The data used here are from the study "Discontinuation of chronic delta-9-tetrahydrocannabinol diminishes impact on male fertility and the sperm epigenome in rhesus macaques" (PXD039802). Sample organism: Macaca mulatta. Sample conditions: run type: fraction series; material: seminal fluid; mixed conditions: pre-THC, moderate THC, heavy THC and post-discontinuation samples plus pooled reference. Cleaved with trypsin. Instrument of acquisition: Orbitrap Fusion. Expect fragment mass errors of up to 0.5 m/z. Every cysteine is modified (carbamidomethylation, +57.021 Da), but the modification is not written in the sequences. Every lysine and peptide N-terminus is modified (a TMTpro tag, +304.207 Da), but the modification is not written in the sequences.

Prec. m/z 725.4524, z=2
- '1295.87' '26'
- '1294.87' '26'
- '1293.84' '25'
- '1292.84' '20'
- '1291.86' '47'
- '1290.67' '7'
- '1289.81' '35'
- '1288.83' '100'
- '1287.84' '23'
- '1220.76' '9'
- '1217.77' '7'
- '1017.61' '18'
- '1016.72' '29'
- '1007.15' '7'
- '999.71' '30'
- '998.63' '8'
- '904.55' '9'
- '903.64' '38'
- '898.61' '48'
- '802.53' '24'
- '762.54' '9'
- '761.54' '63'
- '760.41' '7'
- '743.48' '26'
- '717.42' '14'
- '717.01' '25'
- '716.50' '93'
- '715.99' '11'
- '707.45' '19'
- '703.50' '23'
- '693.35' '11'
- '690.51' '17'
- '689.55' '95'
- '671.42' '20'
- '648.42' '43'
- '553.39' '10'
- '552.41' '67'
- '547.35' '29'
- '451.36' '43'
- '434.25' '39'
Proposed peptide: EITIHTK
Reliability: almost certain, 99%
Monoisotopic mass: 1448.8848 Da
Share of listed intensity explained: 63%
Bond coverage: 6 of 6
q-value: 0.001
Protein match: Podocalyxin (PODXL, A0A5F7ZB91)
Position in protein: 376-382
Organism: Macaca mulatta
Precursor neutral mass: 1448.890 Da
Order taken from the database: none
Ion assignments: y1+ at 451.36 | y2+ at 552.41 | y3+ at 689.55 | y4+ at 802.53 | y5+ at 903.64 | y6+ at 1016.72 | b1+ at 434.25 | b2+ at 547.35 | b3+ at 648.42 | b4+ at 761.54 | b5+ at 898.61 | b6+ at 999.71 | y3-H2O+ at 671.42 | y6-H2O+ at 998.63 | b4-H2O+ at 743.48 | prec-H2O++ at 716.50 | y2+ 13C at 553.39 | y3+ 13C at 690.51 | b4+ 13C at 762.54 | y5+ 13C at 904.55 | y6+ 13C at 1017.61